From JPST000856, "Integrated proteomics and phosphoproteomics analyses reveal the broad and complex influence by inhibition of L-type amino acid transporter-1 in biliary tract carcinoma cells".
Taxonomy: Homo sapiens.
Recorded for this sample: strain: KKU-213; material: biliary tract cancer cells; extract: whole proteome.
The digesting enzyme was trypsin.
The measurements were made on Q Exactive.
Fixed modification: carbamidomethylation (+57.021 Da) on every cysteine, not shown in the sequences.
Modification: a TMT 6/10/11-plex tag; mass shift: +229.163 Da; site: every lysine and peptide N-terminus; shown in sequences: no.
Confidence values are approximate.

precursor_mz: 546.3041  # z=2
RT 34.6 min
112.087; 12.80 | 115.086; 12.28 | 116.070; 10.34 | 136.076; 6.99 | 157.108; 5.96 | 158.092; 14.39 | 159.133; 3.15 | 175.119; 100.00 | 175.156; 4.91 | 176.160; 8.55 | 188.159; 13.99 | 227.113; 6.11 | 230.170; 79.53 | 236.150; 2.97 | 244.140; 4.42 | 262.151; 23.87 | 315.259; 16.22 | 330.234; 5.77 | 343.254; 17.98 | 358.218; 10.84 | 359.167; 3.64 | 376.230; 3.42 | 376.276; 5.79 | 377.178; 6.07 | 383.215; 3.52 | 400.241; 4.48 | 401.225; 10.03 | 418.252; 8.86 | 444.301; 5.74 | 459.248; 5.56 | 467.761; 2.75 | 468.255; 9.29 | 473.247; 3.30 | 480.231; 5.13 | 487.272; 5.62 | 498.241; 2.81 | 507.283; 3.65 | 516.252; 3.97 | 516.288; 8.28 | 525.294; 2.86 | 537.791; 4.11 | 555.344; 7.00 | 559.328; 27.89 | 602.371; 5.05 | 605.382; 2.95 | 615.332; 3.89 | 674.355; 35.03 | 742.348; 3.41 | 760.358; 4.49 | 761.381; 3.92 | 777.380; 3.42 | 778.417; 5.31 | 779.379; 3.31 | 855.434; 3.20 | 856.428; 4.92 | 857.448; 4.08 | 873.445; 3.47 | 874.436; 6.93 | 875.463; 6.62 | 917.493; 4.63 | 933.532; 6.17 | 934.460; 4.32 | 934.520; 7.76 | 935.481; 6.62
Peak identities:
175.12  y1
418.25  y3
343.25  b1
444.30  b2
559.33  b3
674.36  b4
761.38  b5
917.49  b6
459.25  b6 2+
157.11  y1-H2O
158.09  y1-NH3
400.24  y3-H2O
401.23  y3-NH3
516.25  y4-NH3
315.26  a1
537.79  precursor-NH3 2+
244.14  internal SR
359.17  internal DSR
112.09  imm(R-NH3)
230.17  whole tag
Suggested sequence: ITDDSRR
Posterior probability: 0.98
Runners-up: none close
Elemental formula: C41[13C]4H79N14[15N]O16; Precursor mass error: +0.2 ppm; Matched intensity: 58%; Protein's organism: Homo sapiens; Measured neutral mass: 1090.594 Da